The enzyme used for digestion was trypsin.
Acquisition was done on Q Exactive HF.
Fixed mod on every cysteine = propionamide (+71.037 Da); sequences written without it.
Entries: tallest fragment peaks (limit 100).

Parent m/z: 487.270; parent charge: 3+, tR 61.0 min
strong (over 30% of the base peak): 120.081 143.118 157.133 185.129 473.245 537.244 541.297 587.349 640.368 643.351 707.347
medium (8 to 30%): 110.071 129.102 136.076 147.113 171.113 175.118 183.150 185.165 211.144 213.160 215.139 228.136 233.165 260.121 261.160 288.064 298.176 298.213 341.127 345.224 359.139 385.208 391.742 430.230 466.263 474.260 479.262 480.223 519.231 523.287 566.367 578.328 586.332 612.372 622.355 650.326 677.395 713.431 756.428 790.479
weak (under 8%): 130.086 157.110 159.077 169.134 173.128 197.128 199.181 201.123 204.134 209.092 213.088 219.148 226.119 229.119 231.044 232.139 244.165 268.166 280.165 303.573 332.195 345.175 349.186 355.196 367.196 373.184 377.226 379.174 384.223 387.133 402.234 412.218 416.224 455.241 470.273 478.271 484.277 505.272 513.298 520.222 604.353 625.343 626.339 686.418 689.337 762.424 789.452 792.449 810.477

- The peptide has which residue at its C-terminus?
  It is arginine (R).

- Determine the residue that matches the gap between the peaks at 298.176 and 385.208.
  Difference 87.032, in line with serine (S) (residue mass 87.032).

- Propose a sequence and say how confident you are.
  PISSVGVLGLGTM(ox)GR (prob. 99%)

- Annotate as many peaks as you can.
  {"y1-H2O": 157.110, "y1": 175.118, "a2": 183.150, "b2": 211.144, "internal-GLG": 228.136, "y2": 232.139, "y5-H2O^2": 260.121, "b3-H2O": 280.165, "b3": 298.176, "y7-H2O^2": 345.175, "b4-H2O": 367.196, "y3": 379.174, "b4": 385.208, "y4-CH4SO": 416.224, "b5-H2O": 466.263, "y5-CH4SO": 473.245, "y4": 480.223, "b5": 484.277, "y5-H2O": 519.231, "y5-NH3": 520.222, "b6-H2O": 523.287, "y5": 537.244, "b6": 541.297, "y6-CH4SO": 586.332, "a7": 612.372, "b7-H2O": 622.355, "y13^2": 625.343, "b7": 640.368, "y7-CH4SO": 643.351, "y6": 650.326, "y7-H2O": 689.337, "y7": 707.347, "b9-H2O": 792.449, "b9": 810.477}

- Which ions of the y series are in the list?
  y1, y2, y3, y4, y5, y6, y7 and y13.

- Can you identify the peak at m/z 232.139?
  At m/z 232.139: y2, corresponding to the last 2 residues (GR), charge 1+.

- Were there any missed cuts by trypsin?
  Missed sites: 0.

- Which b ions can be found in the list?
  b2, b3, b4, b5, b6, b7 and b9.